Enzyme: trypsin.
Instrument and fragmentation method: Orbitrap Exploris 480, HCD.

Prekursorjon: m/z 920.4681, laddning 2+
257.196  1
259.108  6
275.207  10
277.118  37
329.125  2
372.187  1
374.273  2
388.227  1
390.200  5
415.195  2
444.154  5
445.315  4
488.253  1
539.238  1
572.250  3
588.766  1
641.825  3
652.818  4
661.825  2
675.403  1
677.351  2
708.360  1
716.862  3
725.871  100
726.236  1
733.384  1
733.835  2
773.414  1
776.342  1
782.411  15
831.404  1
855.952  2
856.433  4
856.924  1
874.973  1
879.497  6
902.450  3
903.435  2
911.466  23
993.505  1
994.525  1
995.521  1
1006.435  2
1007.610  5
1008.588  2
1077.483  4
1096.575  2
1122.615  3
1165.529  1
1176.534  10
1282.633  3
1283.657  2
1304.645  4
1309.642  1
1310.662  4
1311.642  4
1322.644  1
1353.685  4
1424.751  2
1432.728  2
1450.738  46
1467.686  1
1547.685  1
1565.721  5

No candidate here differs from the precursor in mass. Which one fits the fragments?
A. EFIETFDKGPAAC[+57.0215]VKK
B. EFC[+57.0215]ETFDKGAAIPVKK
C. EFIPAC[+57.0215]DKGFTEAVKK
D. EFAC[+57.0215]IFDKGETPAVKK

Result: C, EFIPAC[+57.0215]DKGFTEAVKK. Series b and y, matched ions: 10 for A, 7 for B, 19 for C and 8 for D.

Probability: 0.99
Annotation: y2-H2O+ at 257.196 | b2-H2O+ at 259.108 | y2+ at 275.207 | b2+ at 277.118 | PAC[+57.0215] internal at 329.125 | b3-H2O+ at 372.187 | y3+ at 374.273 | b3+ at 390.200 | PAC[+57.0215]D internal at 444.154 | y4+ at 445.315 | PAC[+57.0215]DK internal at 572.250 | y11++ at 641.825 | y6+ at 675.403 | y12++ at 677.351 | y13-H2O++ at 716.862 | y13++ at 725.871 | b13++ at 733.835 | y14-H2O++ at 773.414 | y14++ at 782.411 | y15++ at 855.952 | y8+ at 879.497 | precursor-H2O++ at 911.466 | y10+ at 1122.615 | b10+ at 1165.529 | y11+ at 1282.633 | y12+ at 1353.685 | y13-H2O+ at 1432.728 | y13+ at 1450.738 | b14+ at 1565.721